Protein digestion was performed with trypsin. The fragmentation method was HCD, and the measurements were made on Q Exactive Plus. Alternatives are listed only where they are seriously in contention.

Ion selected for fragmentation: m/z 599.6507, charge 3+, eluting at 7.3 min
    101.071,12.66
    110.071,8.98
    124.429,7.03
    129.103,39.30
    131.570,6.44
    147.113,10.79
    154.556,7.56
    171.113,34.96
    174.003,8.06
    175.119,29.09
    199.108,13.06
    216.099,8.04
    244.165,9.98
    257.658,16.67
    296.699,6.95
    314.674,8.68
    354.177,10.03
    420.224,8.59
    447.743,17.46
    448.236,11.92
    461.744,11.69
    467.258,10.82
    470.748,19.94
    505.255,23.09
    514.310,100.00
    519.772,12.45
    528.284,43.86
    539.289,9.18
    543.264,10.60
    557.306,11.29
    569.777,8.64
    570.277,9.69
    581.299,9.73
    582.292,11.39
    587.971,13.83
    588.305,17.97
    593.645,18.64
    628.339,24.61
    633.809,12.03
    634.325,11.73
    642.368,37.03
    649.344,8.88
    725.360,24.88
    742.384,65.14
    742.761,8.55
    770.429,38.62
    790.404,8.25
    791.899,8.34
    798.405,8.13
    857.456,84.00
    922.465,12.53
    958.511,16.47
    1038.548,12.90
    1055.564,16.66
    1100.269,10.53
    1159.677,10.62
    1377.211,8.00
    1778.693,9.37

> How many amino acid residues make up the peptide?
Number of residues: 15.

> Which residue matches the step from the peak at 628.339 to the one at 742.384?
For a gap of 114.045, the match is asparagine (N), with residue mass 114.043.

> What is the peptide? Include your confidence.
KNNTVANPTSQQPK[+114.0429]R - confident, 99%

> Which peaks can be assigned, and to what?
Imm-Q 101.07, VA internal 171.11, y1 175.12, PT internal 199.11, NT internal 216.10, y3^2 257.66, b6^2 314.67, QQP internal 354.18, b8^2 420.22, b9-H2O^2 461.74, b9^2 470.75, b10-H2O^2 505.26, y3 514.31, y8-NH3^2 519.77, y8^2 528.28, b5-H2O 539.29, b5 557.31, b11-NH3^2 569.78, b11-NH3^2 iso1 570.28, p-H2O^3 593.65, b6 628.34, b12-NH3^2 633.81, y4 642.37, b7-NH3 725.36, b7 742.38, y5 770.43, y6 857.46, b9-H2O 922.47, y7 958.51, y8-NH3 1038.55, y8 1055.56

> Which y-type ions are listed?
y1, y3, y4, y5, y6, y7 and y8.

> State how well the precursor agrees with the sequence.
Using the theoretical m/z of 599.6502, one obtains an error of +0.8 ppm.

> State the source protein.
Protein DNA-DAMAGE INDUCIBLE 1 (DDI1, Q1EBV4), residues 353 to 367; the same sequence is also encoded elsewhere (other genes: 1).

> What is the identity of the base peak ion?
The ion y3 accounts for m/z 514.310: the last 3 residues (PKR), charge 1+.